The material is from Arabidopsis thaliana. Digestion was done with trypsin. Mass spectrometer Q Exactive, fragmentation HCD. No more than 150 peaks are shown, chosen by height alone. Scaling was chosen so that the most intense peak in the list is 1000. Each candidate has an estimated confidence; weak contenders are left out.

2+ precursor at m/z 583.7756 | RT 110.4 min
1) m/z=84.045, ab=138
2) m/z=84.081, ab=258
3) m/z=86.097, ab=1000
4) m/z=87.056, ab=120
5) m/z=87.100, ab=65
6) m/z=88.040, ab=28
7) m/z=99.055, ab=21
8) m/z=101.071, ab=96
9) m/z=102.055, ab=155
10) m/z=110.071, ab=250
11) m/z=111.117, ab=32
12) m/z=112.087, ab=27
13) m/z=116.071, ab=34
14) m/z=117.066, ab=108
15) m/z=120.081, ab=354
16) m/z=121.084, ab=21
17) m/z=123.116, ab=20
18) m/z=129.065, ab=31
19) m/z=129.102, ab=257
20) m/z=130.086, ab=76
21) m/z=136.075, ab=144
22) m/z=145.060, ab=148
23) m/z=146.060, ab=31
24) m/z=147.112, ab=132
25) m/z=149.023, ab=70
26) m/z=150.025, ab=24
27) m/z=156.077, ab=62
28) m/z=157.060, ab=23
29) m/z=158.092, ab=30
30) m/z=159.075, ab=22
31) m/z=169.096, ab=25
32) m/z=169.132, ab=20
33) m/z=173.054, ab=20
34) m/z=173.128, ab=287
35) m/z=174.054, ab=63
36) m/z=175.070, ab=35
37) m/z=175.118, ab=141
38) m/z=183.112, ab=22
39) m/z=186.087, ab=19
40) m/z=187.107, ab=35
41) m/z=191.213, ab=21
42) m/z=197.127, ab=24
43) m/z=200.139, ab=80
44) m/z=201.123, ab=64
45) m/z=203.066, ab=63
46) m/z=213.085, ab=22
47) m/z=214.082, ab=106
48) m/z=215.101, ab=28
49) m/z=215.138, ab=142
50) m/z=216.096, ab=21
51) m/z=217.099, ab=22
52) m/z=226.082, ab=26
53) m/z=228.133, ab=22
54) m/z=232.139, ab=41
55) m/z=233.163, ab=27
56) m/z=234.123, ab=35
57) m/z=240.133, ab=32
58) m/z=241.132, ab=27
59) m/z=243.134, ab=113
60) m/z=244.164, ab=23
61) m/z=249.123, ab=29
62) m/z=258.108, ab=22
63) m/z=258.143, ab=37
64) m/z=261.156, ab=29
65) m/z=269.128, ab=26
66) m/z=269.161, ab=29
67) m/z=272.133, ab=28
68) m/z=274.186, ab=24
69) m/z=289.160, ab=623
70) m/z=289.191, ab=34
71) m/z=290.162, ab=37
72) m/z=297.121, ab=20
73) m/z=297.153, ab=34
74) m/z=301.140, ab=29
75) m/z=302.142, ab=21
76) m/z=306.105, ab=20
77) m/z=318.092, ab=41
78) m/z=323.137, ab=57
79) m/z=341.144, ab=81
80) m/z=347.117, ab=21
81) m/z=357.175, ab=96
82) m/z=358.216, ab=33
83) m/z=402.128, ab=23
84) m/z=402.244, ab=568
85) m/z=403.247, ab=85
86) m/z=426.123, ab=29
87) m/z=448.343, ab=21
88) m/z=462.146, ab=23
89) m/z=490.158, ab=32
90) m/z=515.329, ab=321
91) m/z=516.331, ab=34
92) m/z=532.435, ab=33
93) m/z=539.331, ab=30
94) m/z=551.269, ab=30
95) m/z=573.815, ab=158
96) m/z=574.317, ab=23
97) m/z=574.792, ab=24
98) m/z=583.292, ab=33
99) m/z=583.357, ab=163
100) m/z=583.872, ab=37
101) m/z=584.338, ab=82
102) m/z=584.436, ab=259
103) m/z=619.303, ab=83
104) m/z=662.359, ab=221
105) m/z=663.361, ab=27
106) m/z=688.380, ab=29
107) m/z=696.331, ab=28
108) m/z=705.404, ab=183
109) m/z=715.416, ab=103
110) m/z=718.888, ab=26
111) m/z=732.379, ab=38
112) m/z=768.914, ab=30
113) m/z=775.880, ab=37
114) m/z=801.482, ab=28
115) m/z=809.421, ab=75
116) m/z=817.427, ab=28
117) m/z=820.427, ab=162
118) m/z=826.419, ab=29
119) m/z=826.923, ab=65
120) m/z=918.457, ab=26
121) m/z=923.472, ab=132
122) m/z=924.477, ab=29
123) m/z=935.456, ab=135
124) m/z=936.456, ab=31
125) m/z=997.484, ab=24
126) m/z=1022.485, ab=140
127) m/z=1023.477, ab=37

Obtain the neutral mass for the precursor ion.
Result 1165.537 Da; calc: (m/z − 1.00728) × 2.

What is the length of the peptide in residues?
Peptide length = 11 residues.

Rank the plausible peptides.
GSSDDW[+3.9949]LIGGR
Match probability: 90%
Could also be: -

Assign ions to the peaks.
86.097 imm L/I
87.100 imm L/I+i
88.040 imm D
112.087 imm R-NH3
117.066 a2
145.060 b2
157.060 int. SS-H2O
158.092 y1-NH3
175.070 int. SS
175.118 y1
203.066 int. SD
214.082 b3-H2O
228.133 int. IGG
232.139 y2
272.133 y3-NH3
289.160 y3
290.162 y3+i
306.105 int. DW[+3.9949]
318.092 int. SDD
347.117 b4
402.244 y4
403.247 y4+i
462.146 b5
515.329 y5
516.331 y5+i
688.380 y6-NH3
705.404 y6
820.427 y7
935.456 y8
936.456 y8+i
1022.485 y9

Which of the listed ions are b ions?
b2, b4 and b5.

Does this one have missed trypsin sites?
No missed cleavages.